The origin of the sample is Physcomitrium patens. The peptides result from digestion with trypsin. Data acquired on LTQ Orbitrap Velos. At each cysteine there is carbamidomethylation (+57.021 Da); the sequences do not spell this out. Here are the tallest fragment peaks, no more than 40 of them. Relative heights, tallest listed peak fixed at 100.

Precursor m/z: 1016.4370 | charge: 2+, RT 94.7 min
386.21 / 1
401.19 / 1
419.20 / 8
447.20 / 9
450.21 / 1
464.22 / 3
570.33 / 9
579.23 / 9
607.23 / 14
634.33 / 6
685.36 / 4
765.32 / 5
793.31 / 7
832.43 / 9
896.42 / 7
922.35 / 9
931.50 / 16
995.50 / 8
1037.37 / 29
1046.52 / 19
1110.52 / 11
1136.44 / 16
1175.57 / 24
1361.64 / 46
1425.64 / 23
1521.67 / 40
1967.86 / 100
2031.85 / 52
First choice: (pyro)-QPTHCWEDVFDAIM(ox)GAR - 99%
Molecular formula: C88H126N24O28S2; Calculated mass: 2030.8615 Da; Error: -1.0 ppm; Bonds covered: 8 of 16; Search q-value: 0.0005; Taxon: Physcomitrium patens; Precursor neutral mass: 2030.859 Da
Interpreted peaks:
| m/z | ion |
|---|---|
| 450.21 | y4 |
| 634.33 | y6 +AI |
| 896.42 | y8 +FD |
| 995.50 | y9 +V |
| 1110.52 | y10 +D |
| 1425.64 | y12 +WE |
| 447.20 | b4 |
| 607.23 | b5 +C |
| 793.31 | b6 +W |
| 922.35 | b7 +E |
| 1037.37 | b8 +D |
| 1136.44 | b9 +V |
| 386.21 | y4-CH4SO |
| 570.33 | y6-CH4SO |
| 685.36 | y7-CH4SO |
| 832.43 | y8-CH4SO |
| 931.50 | y9-CH4SO |
| 1046.52 | y10-CH4SO |
| 1175.57 | y11-CH4SO |
| 1361.64 | y12-CH4SO |
| 1521.67 | y13-CH4SO |
| 419.20 | a4 |
| 579.23 | a5 |
| 765.32 | a6 |
| 2031.85 | p |